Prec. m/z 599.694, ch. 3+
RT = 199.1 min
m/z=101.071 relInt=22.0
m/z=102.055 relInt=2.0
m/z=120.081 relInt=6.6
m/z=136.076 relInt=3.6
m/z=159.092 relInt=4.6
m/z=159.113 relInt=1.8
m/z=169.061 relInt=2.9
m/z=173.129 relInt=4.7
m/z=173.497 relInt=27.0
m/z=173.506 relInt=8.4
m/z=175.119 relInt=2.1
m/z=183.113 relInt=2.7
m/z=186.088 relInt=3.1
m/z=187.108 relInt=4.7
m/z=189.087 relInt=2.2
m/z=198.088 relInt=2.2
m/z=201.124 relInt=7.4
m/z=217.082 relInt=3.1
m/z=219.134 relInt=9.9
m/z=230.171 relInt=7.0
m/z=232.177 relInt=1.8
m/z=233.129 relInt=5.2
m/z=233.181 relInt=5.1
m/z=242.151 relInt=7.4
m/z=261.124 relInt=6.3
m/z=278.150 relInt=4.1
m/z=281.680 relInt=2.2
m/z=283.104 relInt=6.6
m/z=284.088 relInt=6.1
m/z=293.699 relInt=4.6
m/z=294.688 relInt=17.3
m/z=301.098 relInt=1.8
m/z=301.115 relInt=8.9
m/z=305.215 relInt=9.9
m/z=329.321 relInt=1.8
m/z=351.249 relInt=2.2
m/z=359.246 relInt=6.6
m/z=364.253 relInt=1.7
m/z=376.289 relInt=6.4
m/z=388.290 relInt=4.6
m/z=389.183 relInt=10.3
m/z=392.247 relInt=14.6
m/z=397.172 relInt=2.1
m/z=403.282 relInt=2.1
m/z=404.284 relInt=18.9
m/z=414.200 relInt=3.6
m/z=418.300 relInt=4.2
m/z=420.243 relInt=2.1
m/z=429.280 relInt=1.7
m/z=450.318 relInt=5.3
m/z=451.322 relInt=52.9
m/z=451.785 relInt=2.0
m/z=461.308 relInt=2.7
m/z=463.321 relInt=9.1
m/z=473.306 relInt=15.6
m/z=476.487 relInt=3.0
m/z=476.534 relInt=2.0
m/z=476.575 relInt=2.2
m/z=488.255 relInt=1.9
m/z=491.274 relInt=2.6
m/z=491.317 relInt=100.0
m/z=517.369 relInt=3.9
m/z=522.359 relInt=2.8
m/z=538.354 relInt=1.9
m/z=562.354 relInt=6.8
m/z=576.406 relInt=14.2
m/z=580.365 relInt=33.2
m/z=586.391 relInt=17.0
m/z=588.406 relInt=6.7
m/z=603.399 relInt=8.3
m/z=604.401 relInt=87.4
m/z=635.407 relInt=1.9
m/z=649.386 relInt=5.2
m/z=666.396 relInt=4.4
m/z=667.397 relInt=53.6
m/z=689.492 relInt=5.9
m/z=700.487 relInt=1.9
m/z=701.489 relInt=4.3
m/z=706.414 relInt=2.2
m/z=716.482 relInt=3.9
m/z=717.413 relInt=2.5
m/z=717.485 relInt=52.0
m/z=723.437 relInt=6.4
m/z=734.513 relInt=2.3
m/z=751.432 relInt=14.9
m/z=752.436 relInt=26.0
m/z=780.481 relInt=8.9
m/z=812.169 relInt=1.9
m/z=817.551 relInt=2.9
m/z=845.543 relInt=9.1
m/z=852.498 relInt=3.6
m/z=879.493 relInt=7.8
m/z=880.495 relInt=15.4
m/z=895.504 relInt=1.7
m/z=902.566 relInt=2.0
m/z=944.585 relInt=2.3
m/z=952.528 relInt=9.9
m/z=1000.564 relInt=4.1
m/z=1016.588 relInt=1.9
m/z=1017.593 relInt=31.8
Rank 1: [TMTpro]-VSLLQGDLSEK[TMTpro]
Assignment confidence: very high, 99%
Other possibilities: nothing close
Elemental formula: C67[13C]14H139N15[15N]4O25
Matched intensity: 65%
Marked peaks:
- b_2, 491.317
- b_3, 604.401
- y_3, 667.397
- y_1, 451.322
- b_4, 717.485
- y_2, 580.365
- b_7, 1017.593
- imm Q, 101.071
- b_1, 404.284
- b_3-H2O, 586.391
- b_2-H2O, 473.306
- a_3, 576.406
- intact tag, 305.215
- y_6, 952.528
- b_5, 845.543
- a_2, 463.321
- y_4, 780.481
- int(QGD), 301.115
- int(SL), 201.124
- int(LQ), 242.151
- y_2-H2O, 562.354
- a_1, 376.289
- a_4, 689.492
- y_3-H2O, 649.386
- int(SL-CO), 173.129
- b_7-NH3, 1000.564
- int(LQGD), 414.200
- int(SE), 217.082
- int(QG), 186.088
- a_5, 817.551
- int(SL-H2O), 183.113
- int(SE-CO), 189.087
- y_2-H2O^2, 281.680
- b_6, 902.566
- imm E, 102.055
- y_5, 895.504

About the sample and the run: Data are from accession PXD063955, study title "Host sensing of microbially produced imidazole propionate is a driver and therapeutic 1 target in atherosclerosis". Material from Mus musculus was analysed. For digestion, trypsin was used. Recorded with HCD fragmentation (instrument: Orbitrap Fusion).